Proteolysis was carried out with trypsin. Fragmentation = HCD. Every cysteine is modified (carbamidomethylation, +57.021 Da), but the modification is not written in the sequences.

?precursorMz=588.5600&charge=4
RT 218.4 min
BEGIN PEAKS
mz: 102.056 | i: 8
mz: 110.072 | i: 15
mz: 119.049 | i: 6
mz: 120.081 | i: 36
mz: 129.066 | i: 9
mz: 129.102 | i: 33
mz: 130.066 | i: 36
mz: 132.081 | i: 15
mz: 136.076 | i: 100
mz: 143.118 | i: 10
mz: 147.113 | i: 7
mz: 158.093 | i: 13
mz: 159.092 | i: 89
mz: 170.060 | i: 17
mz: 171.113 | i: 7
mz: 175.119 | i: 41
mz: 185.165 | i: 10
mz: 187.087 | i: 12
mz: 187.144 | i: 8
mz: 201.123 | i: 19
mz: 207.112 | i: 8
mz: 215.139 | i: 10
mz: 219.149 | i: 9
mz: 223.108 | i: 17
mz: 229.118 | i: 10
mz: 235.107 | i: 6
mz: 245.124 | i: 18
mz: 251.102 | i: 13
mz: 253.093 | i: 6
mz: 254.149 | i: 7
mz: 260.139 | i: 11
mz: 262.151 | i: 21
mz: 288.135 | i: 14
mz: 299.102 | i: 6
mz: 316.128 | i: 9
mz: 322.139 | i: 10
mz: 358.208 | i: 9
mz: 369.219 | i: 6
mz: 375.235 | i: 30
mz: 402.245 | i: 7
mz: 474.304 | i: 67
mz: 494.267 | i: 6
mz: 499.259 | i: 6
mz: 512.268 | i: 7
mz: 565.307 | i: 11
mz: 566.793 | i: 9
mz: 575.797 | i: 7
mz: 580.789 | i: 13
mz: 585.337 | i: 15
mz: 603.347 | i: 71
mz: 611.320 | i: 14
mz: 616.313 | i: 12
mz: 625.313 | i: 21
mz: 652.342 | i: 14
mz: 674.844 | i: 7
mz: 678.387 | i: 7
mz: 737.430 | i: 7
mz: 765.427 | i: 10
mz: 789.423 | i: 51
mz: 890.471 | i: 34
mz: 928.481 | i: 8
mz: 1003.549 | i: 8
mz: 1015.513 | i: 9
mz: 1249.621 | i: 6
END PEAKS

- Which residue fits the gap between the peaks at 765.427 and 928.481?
  Gap: 163.054 | Match: tyrosine (Y) | Residue mass: 163.063

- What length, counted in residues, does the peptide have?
  Its length is 20 residues.

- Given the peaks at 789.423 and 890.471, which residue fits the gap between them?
  The two peaks differ by 101.048; this matches threonine (T), residue mass 101.048.

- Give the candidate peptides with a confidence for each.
  ASIKHDIYSYAVITWEVLSR
Certainty: 0.90

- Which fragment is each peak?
  E immonium 102.056, H immonium 110.072, Y immonium 136.076, AV-CO internal 143.118, y1-NH3 158.093, W immonium 159.092, AV internal 171.113, y1 175.119, IT-CO internal 187.144, SI internal 201.123, YA-CO internal 207.112, IT internal 215.139, YS-CO internal 223.108, DI internal 229.118, YA internal 235.107, y2-NH3 245.124, YS internal 251.102, HD internal 253.093, b3-H2O 254.149, TW-CO internal 260.139, y2 262.151, TW internal 288.135, WE internal 316.128, SYA internal 322.139, y3-NH3 358.208, y3 375.235, y4 474.304, b9-H2O²⁺ 499.259, b10-H2O²⁺ 580.789, y5-H2O 585.337, y5 603.347, b11-H2O²⁺ 616.313, b11²⁺ 625.313, b6 652.342, b12²⁺ 674.844, a7 737.430, b7 765.427, y6 789.423, y7 890.471, b8 928.481, y8 1003.549, b9 1015.513, b11 1249.621